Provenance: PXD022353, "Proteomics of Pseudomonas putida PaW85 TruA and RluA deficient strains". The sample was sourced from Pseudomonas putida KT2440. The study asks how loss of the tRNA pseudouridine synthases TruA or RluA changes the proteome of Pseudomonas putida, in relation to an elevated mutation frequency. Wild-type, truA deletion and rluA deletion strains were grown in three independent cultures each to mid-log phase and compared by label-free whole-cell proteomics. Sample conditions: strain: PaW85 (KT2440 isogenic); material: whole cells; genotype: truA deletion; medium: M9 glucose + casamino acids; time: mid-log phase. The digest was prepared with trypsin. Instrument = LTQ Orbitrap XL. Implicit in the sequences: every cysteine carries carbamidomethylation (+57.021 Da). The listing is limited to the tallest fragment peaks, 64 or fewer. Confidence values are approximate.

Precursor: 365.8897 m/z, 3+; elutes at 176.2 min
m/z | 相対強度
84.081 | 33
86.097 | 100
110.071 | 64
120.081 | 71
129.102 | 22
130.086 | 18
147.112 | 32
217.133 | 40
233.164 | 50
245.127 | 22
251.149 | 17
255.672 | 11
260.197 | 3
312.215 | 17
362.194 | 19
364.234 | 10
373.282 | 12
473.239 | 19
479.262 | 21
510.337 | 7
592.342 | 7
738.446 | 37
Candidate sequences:
* PFIDLHLLK, 99%
Mods: none
Formula: C54H86N12O12
Precursor error: -1.4 ppm
From protein: Small ribosomal subunit protein uS19 (rpsS, Q88QN1)
Species: Pseudomonas putida
Observed mass: 1094.647 Da
Cleavage: one end was not made by the enzyme
Order taken from the database: P1-F2
Ions assigned: 84.081 imm(K-NH3), 86.097 imm(L/I), 110.071 imm(H), 120.081 imm(F), 129.102 y1-H2O, 130.086 y1-NH3, 147.112 y1, 217.133 a2, 245.127 b2, 251.149 internal-LH, 255.672 y4^2+, 260.197 y2, 312.215 y5^2+, 362.194 b6^2+, 364.234 internal-LHL, 373.282 y3, 473.239 b4, 479.262 internal-IDLH, 510.337 y4, 738.446 y6